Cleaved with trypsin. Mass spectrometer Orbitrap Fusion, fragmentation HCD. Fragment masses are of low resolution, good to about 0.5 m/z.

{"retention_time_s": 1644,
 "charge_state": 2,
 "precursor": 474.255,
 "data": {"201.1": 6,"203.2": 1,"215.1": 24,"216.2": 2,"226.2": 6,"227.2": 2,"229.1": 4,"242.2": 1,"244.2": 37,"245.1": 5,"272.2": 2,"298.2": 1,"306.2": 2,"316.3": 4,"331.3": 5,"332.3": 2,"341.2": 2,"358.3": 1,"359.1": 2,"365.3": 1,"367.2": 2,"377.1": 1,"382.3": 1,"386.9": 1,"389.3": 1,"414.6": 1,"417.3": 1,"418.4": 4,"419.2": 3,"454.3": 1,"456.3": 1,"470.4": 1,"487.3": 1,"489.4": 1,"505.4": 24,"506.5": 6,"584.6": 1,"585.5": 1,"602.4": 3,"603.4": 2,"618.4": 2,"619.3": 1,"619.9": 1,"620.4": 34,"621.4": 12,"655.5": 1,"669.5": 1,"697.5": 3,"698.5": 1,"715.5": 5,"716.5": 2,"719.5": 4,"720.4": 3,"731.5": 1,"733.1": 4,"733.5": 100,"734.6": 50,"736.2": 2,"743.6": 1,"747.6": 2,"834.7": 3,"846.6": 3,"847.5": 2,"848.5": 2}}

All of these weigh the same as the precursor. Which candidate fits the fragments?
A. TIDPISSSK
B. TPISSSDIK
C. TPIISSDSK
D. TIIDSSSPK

Choose D, TIIDSSSPK.

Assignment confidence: 0.99
Labelled peaks: 215.1 -> b2; 226.2 -> y2-H2O; 244.2 -> y2; 331.3 -> y3; 418.4 -> y4; 505.4 -> y5; 506.5 -> y5 13C; 602.4 -> y6-H2O; 620.4 -> y6; 621.4 -> y6 13C; 715.5 -> y7-H2O; 733.5 -> y7; 734.6 -> y7 13C; 846.6 -> y8